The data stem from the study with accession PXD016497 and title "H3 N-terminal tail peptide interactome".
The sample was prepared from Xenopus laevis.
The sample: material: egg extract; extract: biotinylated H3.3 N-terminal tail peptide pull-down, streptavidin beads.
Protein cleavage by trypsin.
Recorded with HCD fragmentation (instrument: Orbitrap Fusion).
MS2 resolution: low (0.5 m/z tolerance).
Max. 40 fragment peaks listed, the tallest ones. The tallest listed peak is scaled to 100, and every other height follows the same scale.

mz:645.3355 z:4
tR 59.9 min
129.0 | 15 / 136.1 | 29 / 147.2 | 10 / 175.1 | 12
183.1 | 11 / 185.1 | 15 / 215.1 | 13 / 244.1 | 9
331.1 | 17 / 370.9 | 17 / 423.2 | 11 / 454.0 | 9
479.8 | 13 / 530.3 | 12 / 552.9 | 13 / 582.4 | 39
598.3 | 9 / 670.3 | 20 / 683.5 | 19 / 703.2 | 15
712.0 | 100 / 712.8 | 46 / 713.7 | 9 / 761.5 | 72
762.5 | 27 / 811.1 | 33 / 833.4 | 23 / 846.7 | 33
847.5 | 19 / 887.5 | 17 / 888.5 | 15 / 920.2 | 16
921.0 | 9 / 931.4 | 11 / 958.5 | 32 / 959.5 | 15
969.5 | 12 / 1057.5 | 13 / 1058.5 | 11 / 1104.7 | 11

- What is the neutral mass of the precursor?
  2577.313 Da; that is (m/z − 1.00728) times 4.

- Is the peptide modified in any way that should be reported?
  Nope.

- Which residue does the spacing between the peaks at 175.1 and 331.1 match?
  Peak-to-peak difference 156.0; matches arginine (R), residue mass 156.1.

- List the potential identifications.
  - IREMIPFAVVGSDQEYQINGRR (99%)

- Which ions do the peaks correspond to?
  175.1 [y(1)], 331.1 [y(2)], 454.0 [y(7)^2], 582.4 [y(9)^2], 683.5 [y(11)^2], 712.0 [y(12)^2], 761.5 [y(13)^2], 811.1 [y(14)^2], 846.7 [y(15)^2], 920.2 [y(16)^2], 530.3 [b(4)], 370.9 [b(6)^2], 887.5 [b(7)], 958.5 [b(8)], 479.8 [b(8)^2], 1057.5 [b(9)], 598.3 [y(5)-17 or b(11)-18^2], 136.1 [imm Y], 959.5 [b(8) 13C]

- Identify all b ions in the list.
  b4, b6, b7, b8 and b9.